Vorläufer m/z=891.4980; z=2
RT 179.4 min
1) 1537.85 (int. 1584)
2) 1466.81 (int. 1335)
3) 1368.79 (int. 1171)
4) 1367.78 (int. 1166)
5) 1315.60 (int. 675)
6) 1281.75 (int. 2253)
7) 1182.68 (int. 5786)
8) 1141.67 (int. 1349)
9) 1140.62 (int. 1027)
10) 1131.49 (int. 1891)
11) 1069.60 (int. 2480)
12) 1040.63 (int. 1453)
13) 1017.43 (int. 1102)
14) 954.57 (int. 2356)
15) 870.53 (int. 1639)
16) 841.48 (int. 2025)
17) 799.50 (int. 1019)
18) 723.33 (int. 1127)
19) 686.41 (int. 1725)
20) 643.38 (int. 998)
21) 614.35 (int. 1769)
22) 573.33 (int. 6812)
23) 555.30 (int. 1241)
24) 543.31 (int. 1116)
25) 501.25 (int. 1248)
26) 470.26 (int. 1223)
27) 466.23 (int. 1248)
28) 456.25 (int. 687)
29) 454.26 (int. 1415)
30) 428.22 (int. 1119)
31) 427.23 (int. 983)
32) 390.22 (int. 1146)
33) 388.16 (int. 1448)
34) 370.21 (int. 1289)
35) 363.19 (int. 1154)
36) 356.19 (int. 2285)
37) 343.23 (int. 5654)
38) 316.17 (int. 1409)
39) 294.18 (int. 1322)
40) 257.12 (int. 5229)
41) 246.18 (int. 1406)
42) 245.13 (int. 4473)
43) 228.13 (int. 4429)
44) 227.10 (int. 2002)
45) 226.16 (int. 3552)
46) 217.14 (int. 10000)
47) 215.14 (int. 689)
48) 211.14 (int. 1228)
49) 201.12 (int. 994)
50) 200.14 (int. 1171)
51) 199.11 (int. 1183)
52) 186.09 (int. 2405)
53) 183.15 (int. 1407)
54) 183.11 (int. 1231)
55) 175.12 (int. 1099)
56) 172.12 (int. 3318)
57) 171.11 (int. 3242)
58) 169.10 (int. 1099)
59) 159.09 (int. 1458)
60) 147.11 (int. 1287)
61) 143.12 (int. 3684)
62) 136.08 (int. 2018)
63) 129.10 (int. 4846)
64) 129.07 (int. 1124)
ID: MIAGQVLDINLAAEPKV, 0.99
Calculated monoisotopic mass: 1780.9757 Da | Matched intensity: 42% | Bonds covered: 11 of 16 | Taxon: Homo sapiens | Neutral mass: 1780.981 Da
Explained peaks:
1) 1537.85 (int. 1584) [y15]
2) 1466.81 (int. 1335) [y14]
3) 1368.79 (int. 1171) [?]
4) 1367.78 (int. 1166) [?]
5) 1315.60 (int. 675) [?]
6) 1281.75 (int. 2253) [y12]
7) 1182.68 (int. 5786) [y11]
8) 1141.67 (int. 1349) [?]
9) 1140.62 (int. 1027) [?]
10) 1131.49 (int. 1891) [?]
11) 1069.60 (int. 2480) [y10]
12) 1040.63 (int. 1453) [?]
13) 1017.43 (int. 1102) [?]
14) 954.57 (int. 2356) [y9]
15) 870.53 (int. 1639) [?]
16) 841.48 (int. 2025) [y8]
17) 799.50 (int. 1019) [?]
18) 723.33 (int. 1127) [?]
19) 686.41 (int. 1725) [?]
20) 643.38 (int. 998) [?]
21) 614.35 (int. 1769) [y6]
22) 573.33 (int. 6812) [?]
23) 555.30 (int. 1241) [?]
24) 543.31 (int. 1116) [y5]
25) 501.25 (int. 1248) [b5]
26) 470.26 (int. 1223) [?]
27) 466.23 (int. 1248) [?]
28) 456.25 (int. 687) [int. QVLD]
29) 454.26 (int. 1415) [y4-H2O]
30) 428.22 (int. 1119) [?]
31) 427.23 (int. 983) [?]
32) 390.22 (int. 1146) [?]
33) 388.16 (int. 1448) [?]
34) 370.21 (int. 1289) [int. IAGQ]
35) 363.19 (int. 1154) [?]
36) 356.19 (int. 2285) [int. AGQV]
37) 343.23 (int. 5654) [y3]
38) 316.17 (int. 1409) [b3]
39) 294.18 (int. 1322) [?]
40) 257.12 (int. 5229) [int. AGQ]
41) 246.18 (int. 1406) [y2]
42) 245.13 (int. 4473) [b2]
43) 228.13 (int. 4429) [?]
44) 227.10 (int. 2002) [?]
45) 226.16 (int. 3552) [?]
46) 217.14 (int. 10000) [a2]
47) 215.14 (int. 689) [?]
48) 211.14 (int. 1228) [?]
49) 201.12 (int. 994) [?]
50) 200.14 (int. 1171) [?]
51) 199.11 (int. 1183) [?]
52) 186.09 (int. 2405) [?]
53) 183.15 (int. 1407) [?]
54) 183.11 (int. 1231) [?]
55) 175.12 (int. 1099) [?]
56) 172.12 (int. 3318) [?]
57) 171.11 (int. 3242) [?]
58) 169.10 (int. 1099) [?]
59) 159.09 (int. 1458) [?]
60) 147.11 (int. 1287) [?]
61) 143.12 (int. 3684) [?]
62) 136.08 (int. 2018) [?]
63) 129.10 (int. 4846) [?]
64) 129.07 (int. 1124) [?]

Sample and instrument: Species: Homo sapiens. Sample conditions: material: colon mucosa biopsy (sigmoid); clinical group: ulcerative colitis (non-inflamed tissue); method: nanoLC C18, Q Exactive Plus, positive DDA, label-free. The experiment used HCD for fragmentation.